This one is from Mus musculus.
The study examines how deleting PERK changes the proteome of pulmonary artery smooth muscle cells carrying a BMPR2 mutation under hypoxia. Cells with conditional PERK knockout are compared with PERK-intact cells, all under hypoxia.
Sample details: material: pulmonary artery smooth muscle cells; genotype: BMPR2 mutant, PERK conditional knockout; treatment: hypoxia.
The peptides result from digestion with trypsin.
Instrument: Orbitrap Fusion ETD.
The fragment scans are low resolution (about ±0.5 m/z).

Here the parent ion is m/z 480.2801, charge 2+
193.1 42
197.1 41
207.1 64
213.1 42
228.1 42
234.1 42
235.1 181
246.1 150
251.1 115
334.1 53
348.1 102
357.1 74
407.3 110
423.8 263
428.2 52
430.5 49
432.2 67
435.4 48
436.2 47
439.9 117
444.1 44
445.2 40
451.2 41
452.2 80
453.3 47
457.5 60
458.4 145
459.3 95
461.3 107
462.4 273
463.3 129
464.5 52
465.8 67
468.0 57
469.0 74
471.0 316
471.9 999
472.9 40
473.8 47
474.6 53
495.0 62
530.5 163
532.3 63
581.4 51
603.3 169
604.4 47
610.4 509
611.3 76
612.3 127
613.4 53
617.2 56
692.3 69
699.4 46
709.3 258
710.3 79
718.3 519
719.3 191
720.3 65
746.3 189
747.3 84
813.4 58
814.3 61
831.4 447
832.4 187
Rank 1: KIDAAISNK - 99%
Modified residues: none | Calculated monoisotopic mass: 958.5447 Da | Bonds covered: 7 of 8 | From protein: Stromelysin-1 (Mmp3, P28862) | Species: Mus musculus | Observed mass: 958.546 Da | Order taken from the database: N8-K9
Peak identities: y7 (718.3), y8 (831.4), precursor-18^2 (471.0), y7 M+1 (719.3), y8 M+1 (832.4), y6 (603.3), b6 (612.3), b8^2 or y8-18^2 (407.3), y4 (461.3), y3 (348.1), b3 (357.1), y5 (532.3), b6 M+1 (613.4), b4 (428.2), y6 M+1 (604.4), b7 (699.4)